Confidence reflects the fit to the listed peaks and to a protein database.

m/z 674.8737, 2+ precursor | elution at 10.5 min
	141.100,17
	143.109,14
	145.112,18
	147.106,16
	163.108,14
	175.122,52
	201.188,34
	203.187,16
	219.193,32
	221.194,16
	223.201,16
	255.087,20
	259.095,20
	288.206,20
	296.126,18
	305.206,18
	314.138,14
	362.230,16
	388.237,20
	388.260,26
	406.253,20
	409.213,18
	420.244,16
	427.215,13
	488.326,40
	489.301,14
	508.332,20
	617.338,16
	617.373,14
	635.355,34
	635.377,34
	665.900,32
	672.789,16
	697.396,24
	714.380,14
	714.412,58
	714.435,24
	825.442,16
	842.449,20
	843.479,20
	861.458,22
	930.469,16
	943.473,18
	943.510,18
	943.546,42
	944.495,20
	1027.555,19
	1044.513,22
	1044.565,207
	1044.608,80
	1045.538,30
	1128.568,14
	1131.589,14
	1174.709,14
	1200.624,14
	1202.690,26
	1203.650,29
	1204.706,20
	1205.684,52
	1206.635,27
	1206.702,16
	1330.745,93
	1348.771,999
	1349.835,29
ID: (itraq8)-TTQPESIIR (confidence 99%)
Molecular formula: C51[13C]7H101N16[15N]O19
Precursor mass error: -24.9 ppm
Intensity explained: 23%
Backbone bonds with an ion: 6 of 8
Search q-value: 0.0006
Measured neutral mass: 1347.733 Da
Order not fixed by the main ion series: T2-Q3, S6-I7
Fragment assignments:
	141.100,17 <?>
	143.109,14 <?>
	145.112,18 <?>
	147.106,16 <?>
	163.108,14 <?>
	175.122,52 <y1>
	201.188,34 <?>
	203.187,16 <?>
	219.193,32 <?>
	221.194,16 <?>
	223.201,16 <?>
	255.087,20 <?>
	259.095,20 <?>
	288.206,20 <y2>
	296.126,18 <int(PES-H2O)>
	305.206,18 <?>
	314.138,14 <int(PES)>
	362.230,16 <?>
	388.237,20 <?>
	388.260,26 <?>
	406.253,20 <b1>
	409.213,18 <?>
	420.244,16 <?>
	427.215,13 <?>
	488.326,40 <y4>
	489.301,14 <b2-H2O>
	508.332,20 <?>
	617.338,16 <?>
	617.373,14 <y5>
	635.355,34 <?>
	635.377,34 <b3>
	665.900,32 <parent-H2O++>
	672.789,16 <?>
	697.396,24 <y6-NH3>
	714.380,14 <?>
	714.412,58 <y6>
	714.435,24 <?>
	825.442,16 <y7-NH3>
	842.449,20 <?>
	843.479,20 <?>
	861.458,22 <b5>
	930.469,16 <b6-H2O>
	943.473,18 <?>
	943.510,18 <y8>
	943.546,42 <?>
	944.495,20 <?>
	1027.555,19 <?>
	1044.513,22 <?>
	1044.565,207 <b7-NH3>
	1044.608,80 <?>
	1045.538,30 <?>
	1128.568,14 <?>
	1131.589,14 <?>
	1174.709,14 <?>
	1200.624,14 <?>
	1202.690,26 <?>
	1203.650,29 <?>
	1204.706,20 <?>
	1205.684,52 <?>
	1206.635,27 <?>
	1206.702,16 <?>
	1330.745,93 <?>
	1348.771,999 <?>
	1349.835,29 <?>

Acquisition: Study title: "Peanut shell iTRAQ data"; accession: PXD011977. The sample material stems from Arachis hypogaea. Sample conditions: run type: fraction series; material: shell; extract: high-pH reversed-phase peptide fraction; itraq channels: mixed treatment conditions. The protease used was trypsin. The instrument in this experiment was TripleTOF 5600.